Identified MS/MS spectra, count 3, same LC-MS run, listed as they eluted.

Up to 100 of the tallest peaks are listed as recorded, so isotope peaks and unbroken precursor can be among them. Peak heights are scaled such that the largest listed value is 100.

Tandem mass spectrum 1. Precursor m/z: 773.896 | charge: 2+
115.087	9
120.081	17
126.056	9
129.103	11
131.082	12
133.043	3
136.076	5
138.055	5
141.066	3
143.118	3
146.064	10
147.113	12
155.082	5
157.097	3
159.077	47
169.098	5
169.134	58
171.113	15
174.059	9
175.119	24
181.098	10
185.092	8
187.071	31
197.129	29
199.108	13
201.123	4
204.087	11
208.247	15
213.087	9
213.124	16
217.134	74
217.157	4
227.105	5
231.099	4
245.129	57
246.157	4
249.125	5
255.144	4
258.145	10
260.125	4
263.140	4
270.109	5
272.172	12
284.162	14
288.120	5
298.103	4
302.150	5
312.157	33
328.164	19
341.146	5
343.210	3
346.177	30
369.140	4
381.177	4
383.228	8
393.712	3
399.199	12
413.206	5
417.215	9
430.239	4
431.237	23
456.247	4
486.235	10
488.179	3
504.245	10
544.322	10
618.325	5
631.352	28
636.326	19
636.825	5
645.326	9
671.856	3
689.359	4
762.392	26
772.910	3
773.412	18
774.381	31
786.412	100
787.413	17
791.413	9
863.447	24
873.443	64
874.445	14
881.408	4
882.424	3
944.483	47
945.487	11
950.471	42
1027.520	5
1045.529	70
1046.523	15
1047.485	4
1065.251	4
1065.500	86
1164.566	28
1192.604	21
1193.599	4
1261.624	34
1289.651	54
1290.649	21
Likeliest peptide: SAVPFTASPATSSAPR (secure, 99%)
Explained intensity: 42%; Backbone bonds with an ion: 13 of 15; Source protein: PDZ and LIM domain 1 (PDLIM1, A0ABI7XWP8); Measured neutral mass: 1545.777 Da
Marked peaks:
175.119 y1
272.172 y2
343.210 y3
430.239 y4
618.325 y6
689.359 y7
786.412 y8
393.712 y8++
873.443 y9
944.483 y10
1045.529 y11
1192.604 y12
1289.651 y13
645.326 y13++
159.077 b2
258.145 b3
255.144 y2-NH3
1027.520 y11-H2O
636.326 y13-H2O++
141.066 b2-H2O
131.082 a2
260.125 int. TAS
328.164 int. PFT-H2O
346.177 int. PFT
417.215 int. PFTA
504.245 int. PFTAS
120.081 imm. F
636.825 y13-H2O++ iso1
787.413 y8 iso1
874.445 y9 iso1
945.487 y10 iso1
1046.523 y11 iso1
1193.599 y12 iso1
1290.649 y13 iso1
Probably co-isolated: GETPVNSTMSIGQAR/2 at m/z 774.40, with b2 187.071, y2 246.157, b3 288.120, y4 431.237, y5 544.322, y6 631.352, y7 762.392, y8 863.447, y9 950.471

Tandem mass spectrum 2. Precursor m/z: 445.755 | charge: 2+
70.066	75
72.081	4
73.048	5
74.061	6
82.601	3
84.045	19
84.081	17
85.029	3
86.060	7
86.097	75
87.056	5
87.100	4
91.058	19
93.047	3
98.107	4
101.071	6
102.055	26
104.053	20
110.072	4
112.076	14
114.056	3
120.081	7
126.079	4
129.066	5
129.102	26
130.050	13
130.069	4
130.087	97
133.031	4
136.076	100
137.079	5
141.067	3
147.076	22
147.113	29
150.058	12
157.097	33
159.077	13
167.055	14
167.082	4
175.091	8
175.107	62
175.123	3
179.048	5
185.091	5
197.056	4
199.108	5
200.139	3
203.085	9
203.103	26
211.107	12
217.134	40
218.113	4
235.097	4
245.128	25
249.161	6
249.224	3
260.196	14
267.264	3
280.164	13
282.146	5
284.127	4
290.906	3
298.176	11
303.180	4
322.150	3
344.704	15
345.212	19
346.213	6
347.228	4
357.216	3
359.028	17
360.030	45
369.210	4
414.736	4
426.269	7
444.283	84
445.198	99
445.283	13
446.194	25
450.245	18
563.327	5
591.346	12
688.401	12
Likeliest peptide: TTPFPSLK (secure, 98%)
Explained intensity: 38%; Backbone bonds with an ion: 5 of 7; Source protein: MAP kinase-activating death domain protein (MADD, A0ABI7YS92); Measured neutral mass: 889.495 Da
Marked peaks:
147.113 y1
260.196 y2
347.228 y3
591.346 y5
688.401 y6
344.704 y6++
203.103 b2
129.102 y1-H2O
130.087 y1-NH3
426.269 y4-H2O
185.091 b2-H2O
282.146 b3-H2O
74.061 a1
175.107 a2
280.164 int. PSL-H2O
298.176 int. PSL
70.066 imm. P
84.081 imm. K-NH3
86.097 imm. L/I
120.081 imm. F
87.100 imm. L/I iso1

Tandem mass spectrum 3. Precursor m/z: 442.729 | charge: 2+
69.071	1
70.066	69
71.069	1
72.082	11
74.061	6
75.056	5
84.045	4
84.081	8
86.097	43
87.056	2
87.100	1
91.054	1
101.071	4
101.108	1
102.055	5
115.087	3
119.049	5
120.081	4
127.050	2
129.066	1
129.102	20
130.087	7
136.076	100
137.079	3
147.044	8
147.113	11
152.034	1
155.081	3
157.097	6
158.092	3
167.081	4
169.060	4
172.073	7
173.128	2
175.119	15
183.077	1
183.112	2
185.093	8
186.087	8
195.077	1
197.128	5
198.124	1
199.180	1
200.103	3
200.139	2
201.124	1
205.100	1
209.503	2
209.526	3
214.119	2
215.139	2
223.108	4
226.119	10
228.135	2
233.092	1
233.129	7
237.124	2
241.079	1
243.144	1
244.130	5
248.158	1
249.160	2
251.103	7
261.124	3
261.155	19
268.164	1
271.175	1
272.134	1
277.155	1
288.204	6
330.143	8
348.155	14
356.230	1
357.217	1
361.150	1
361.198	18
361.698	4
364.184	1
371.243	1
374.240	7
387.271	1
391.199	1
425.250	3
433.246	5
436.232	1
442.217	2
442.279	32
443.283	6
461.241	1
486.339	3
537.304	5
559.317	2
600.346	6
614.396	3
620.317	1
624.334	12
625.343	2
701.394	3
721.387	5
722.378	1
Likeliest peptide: YPSYINK (secure, 99%)
Explained intensity: 65%; Backbone bonds with an ion: 6 of 6; Source protein: AB hydrolase-1 domain-containing protein (BPHL, A0ABI7ZMW6); Measured neutral mass: 883.443 Da
Marked peaks:
147.113 y1
261.155 y2
374.240 y3
537.304 y4
624.334 y5
721.387 y6
361.198 y6++
261.124 b2
348.155 b3
129.102 y1-H2O
130.087 y1-NH3
243.144 y2-H2O
244.130 y2-NH3
356.230 y3-H2O
357.217 y3-NH3
330.143 b3-H2O
233.129 a2
157.097 int. PS-CO
167.081 int. PS-H2O
185.093 int. PS
200.139 int. IN-CO
223.108 int. SY-CO
228.135 int. IN
233.092 int. SY-H2O
249.160 int. YI-CO
251.103 int. SY
277.155 int. YI
364.184 int. SYI
391.199 int. YIN
461.241 int. PSYI
70.066 imm. P
84.081 imm. K-NH3
86.097 imm. L/I
87.056 imm. N
101.108 imm. K
136.076 imm. Y
71.069 imm. P iso1
87.100 imm. L/I iso1
137.079 imm. Y iso1
361.698 y6++ iso1
625.343 y5 iso1

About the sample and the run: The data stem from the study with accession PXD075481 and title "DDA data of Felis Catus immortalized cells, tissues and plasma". Species sampled: Felis catus. Experimental condition: material: brain tissue; health: healthy. Proteins were cut into peptides with trypsin. Data were collected with HCD fragmentation on Q Exactive HF.